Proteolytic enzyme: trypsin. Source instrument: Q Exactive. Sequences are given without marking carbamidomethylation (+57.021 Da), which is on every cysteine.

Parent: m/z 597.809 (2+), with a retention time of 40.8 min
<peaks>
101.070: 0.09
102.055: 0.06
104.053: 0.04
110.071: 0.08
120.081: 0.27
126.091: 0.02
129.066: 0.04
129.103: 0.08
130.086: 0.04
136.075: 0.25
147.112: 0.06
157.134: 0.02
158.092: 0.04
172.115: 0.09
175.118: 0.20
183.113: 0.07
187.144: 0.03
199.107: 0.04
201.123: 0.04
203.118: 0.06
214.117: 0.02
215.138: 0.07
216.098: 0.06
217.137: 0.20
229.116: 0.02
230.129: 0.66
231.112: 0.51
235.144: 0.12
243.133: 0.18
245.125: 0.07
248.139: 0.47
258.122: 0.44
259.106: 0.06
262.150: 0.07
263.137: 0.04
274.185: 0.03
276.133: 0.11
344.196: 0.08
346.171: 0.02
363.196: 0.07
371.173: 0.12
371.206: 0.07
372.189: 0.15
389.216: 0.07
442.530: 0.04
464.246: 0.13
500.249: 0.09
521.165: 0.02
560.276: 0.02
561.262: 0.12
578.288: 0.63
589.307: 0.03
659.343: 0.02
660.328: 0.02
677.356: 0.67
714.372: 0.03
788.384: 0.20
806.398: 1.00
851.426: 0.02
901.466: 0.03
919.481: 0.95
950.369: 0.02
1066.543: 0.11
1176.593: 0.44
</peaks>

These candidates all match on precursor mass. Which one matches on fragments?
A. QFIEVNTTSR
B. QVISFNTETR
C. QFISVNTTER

The peptide is QFIEVNTTSR (A).

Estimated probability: 99%
Fragment ions:
- 101.070: a1
- 102.055: imm. E
- 120.081: imm. F
- 158.092: y1-17
- 175.118: y1
- 201.123: int. EV-28
- 214.117: int. VN
- 215.138: int. IE-28
- 216.098: int. NT
- 229.116: int. EV
- 243.133: int. IE
- 245.125: y2-17
- 248.139: a2
- 258.122: b2-18
- 259.106: b2-17
- 262.150: y2
- 276.133: b2
- 346.171: y3-17
- 363.196: y3
- 371.206: b3-18
- 372.189: b3-17
- 389.216: b3
- 464.246: y4
- 500.249: b4-18
- 560.276: y5-18
- 561.262: y5-17
- 578.288: y5
- 659.343: y6-18
- 660.328: y6-17
- 677.356: y6
- 788.384: y7-18
- 806.398: y7
- 901.466: y8-18
- 919.481: y8
- 1066.543: y9